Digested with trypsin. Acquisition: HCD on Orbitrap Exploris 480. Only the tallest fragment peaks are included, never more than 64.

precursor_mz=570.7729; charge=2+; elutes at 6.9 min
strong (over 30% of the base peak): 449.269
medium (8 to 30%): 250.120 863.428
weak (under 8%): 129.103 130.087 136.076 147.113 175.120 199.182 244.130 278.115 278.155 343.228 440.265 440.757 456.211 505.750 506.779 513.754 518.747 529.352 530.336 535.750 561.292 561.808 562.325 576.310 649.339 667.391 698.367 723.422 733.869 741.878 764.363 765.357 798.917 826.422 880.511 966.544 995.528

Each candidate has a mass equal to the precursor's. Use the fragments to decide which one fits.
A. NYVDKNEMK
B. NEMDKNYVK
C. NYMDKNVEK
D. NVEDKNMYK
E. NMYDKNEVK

NYVDKNEMK, choice A.

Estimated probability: 0.99
Fragment ions: 129.103 [y1-H2O], 130.087 [y1-NH3], 136.076 [imm. Y], 147.113 [y1], 250.120 [a2], 278.115 [b2], 278.155 [y2], 513.754 [y8 2+], 649.339 [y5], 764.363 [y6], 863.428 [y7]